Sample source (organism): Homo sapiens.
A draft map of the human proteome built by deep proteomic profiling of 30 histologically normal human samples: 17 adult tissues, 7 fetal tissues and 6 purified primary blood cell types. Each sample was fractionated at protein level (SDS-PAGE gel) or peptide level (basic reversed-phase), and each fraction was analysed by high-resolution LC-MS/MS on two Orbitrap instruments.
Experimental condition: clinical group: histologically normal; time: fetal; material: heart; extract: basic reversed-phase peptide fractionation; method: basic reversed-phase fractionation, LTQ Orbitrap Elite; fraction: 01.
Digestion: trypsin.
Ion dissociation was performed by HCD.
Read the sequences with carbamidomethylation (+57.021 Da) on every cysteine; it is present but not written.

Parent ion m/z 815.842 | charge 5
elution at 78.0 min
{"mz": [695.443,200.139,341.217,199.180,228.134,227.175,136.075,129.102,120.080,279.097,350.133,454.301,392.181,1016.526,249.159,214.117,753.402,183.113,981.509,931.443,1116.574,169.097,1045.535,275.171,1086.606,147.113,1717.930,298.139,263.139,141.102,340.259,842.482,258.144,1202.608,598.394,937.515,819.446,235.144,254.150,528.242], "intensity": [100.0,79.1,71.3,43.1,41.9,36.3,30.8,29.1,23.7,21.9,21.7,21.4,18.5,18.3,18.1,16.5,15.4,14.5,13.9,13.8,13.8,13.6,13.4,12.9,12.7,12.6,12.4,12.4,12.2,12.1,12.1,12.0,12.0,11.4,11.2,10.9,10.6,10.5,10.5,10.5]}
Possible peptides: {"NLLILYDAIGTLADSVGHHLNKPEYIQMLM[+15.9949]PPLIQK": "85%", "NLLILYDAIGTLADSVGHHLNKPEYIQM[+15.9949]LMPPLIQK": "5%"}
Too few site-determining ions to place the modification firmly.
Mods: oxidation on M30
Share of listed intensity explained: 69%
Bond coverage: 10 of 35
Organism: Homo sapiens
Order taken from the database: N1-L2, L5-G10, T11-P23, E24-L29, P32-I34
Annotated peaks (best match):
147.113  y1
275.171  y2
598.394  y5
695.443  y6
842.482  y7
228.134  b2
341.217  b3
454.301  b4
1086.606  b10
819.446  b23+++
129.102  y1-H2O
258.144  y2-NH3
200.139  a2
199.180  int. LL-CO
227.175  int. LL
279.097  int. YD
340.259  int. LLI
350.133  int. YDA
392.181  int. LYD
136.075  imm Y